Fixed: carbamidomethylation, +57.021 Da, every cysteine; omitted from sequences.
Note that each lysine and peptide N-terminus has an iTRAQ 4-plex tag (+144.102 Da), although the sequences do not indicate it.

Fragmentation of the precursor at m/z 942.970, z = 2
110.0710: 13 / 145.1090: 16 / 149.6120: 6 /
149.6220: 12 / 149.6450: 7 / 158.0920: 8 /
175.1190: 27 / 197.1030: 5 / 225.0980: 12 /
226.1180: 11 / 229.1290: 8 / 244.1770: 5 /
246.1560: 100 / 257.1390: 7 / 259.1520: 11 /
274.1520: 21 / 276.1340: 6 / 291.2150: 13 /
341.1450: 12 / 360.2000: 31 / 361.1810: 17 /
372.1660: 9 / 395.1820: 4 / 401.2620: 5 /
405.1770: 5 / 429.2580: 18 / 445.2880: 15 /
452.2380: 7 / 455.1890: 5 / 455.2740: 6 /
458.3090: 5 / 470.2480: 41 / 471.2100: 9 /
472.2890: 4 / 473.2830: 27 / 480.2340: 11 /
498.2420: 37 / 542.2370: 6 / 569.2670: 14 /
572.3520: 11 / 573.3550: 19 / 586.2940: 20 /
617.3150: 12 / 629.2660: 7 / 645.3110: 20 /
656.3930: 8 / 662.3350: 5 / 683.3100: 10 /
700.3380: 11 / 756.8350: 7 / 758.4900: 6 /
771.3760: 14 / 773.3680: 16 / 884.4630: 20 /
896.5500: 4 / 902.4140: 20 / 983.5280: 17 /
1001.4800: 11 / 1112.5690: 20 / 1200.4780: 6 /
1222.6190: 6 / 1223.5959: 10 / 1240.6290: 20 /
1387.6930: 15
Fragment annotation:
m/z 175.1190: y1 +R
m/z 246.1560: y2 +A
m/z 586.2940: y5 +PQD
m/z 700.3380: y6 +N
m/z 771.3760: y7 +A
m/z 884.4630: y8 +L
m/z 983.5280: y9 +V
m/z 1112.5690: y10 +E
m/z 1240.6290: y11 +Q
m/z 1387.6930: y12 +F
m/z 274.1520: b1 +E
m/z 361.1810: b2 +S
m/z 498.2420: b3 +H
m/z 645.3110: b4 +F
m/z 773.3680: b5 +Q
m/z 902.4140: b6 +E
m/z 1001.4800: b7 +V
m/z 158.0920: y1-NH3
m/z 229.1290: y2-NH3
m/z 569.2670: y5-NH3
m/z 683.3100: y6-NH3
m/z 1222.6190: y11-H2O
m/z 1223.5959: y11-NH3
m/z 480.2340: b3-H2O
m/z 470.2480: a3
m/z 617.3150: a4
m/z 197.1030: int(SH-CO)
m/z 225.0980: int(SH)
m/z 226.1180: int(PQ)
m/z 276.1340: int(FQ)
m/z 341.1450: int(PQD)
m/z 372.1660: int(SHF)
m/z 405.1770: int(FQE)
m/z 455.1890: int(NPQD)
m/z 542.2370: int(HFQE)
m/z 110.0710: Imm-H
m/z 145.1090: whole tag
Best match: ESHFQEVLANPQDAR [99%]
Molecular formula: C78[13C]3H125N24[15N]O27; Theoretical neutral mass: 1883.9248 Da; Explained intensity: 70%; Bonds covered: 12 of 14; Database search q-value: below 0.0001; From protein: Coiled-coil domain-containing protein 136 (Ccdc136, Q3TVA9); Protein's organism: Mus musculus; Observed mass: 1883.925 Da

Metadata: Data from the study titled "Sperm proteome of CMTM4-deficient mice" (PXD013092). The specimen is from Mus musculus. Experimental condition: material: sperm; itraq mix: Cmtm4 knockout and wild type. Proteins were digested with trypsin. Run on Q Exactive.